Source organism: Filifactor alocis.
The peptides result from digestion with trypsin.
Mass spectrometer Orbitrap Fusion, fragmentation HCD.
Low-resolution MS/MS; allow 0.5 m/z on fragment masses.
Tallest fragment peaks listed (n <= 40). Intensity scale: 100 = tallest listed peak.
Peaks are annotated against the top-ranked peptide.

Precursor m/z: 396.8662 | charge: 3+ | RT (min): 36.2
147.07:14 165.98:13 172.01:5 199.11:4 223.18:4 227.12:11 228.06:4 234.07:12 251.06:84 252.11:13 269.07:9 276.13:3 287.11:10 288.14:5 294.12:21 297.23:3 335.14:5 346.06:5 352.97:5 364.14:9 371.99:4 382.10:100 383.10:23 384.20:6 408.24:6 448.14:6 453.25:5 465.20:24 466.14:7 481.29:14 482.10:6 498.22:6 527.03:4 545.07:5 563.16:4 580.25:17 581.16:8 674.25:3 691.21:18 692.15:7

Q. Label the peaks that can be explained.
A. {"147.07": "y(1) +K", "294.12": "y(2) +F", "408.24": "y(3) +N", "465.20": "y(4) +G", "580.25": "y(5) +D", "251.06": "b(2) +LH", "382.10": "b(3) +M", "481.29": "b(4) +V", "276.13": "y(2)-H2O", "563.16": "y(5)-NH3", "364.14": "b(3)-H2O", "223.18": "a(2)", "453.25": "a(4)", "383.10": "b(3) isotope", "466.14": "y(4) isotope", "482.10": "b(4) isotope", "581.16": "y(5) isotope"}

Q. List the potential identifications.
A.
#1 LHMVQDGNFK | 0.99

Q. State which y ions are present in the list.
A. y1, y2, y3, y4 and y5.